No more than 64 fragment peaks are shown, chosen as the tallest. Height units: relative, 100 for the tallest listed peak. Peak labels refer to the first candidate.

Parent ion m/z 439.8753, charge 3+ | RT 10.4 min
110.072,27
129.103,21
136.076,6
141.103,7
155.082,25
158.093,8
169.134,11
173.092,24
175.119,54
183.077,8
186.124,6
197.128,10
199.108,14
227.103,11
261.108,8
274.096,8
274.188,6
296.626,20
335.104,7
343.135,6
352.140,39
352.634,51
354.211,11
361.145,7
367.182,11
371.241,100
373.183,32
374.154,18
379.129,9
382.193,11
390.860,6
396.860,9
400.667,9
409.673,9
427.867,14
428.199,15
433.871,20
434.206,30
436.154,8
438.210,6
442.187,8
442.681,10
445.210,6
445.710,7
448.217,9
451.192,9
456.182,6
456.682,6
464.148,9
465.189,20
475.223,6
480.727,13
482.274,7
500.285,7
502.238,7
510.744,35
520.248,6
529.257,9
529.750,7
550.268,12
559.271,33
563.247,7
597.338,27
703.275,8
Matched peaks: {"175.119": "y1 +R", "274.188": "y2 +V", "371.241": "y3 +P", "186.124": "y3^2+", "500.285": "y4 +E", "597.338": "y5 +P", "475.223": "y8^2+ +GE[Cation:Ca]K", "510.744": "y9^2+ +A", "559.271": "y10^2+ +P", "373.183": "y10^3+", "396.860": "y11^3+ +A", "361.145": "b7^2+", "409.673": "b8^2+ +P", "158.093": "y1-17", "354.211": "y3-17", "482.274": "y4-18", "550.268": "y10-18^2+", "183.077": "b2-18", "703.275": "b7-18", "352.140": "b7-18^2+", "352.634": "b7-17^2+", "400.667": "b8-18^2+", "465.189": "b9-18^2+", "563.247": "b11-18^2+", "173.092": "a2", "433.871": "prec-18^3+", "169.134": "internal-PV-28", "197.128": "internal-PV", "199.108": "internal-PE-28", "227.103": "internal-PE", "434.206": "prec-18^3+ isotope"}
Call: EAPAGEKPEPVR + a calcium ion in place of two protons (+37.947 Da) (site open)
Match probability: 90%

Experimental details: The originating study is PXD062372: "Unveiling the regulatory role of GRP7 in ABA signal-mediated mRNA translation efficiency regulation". Sample origin: Arabidopsis thaliana. Sample conditions: material: seedlings, 3 days old; strain: Col-0; genotype: pACTIN2::FLAG-eL18y transgenic; extract: anti-FLAG immunoprecipitate; method: in-gel digest, nanoLC-MS/MS Q Exactive. Protease for the digest: trypsin. Fragmentation method: HCD.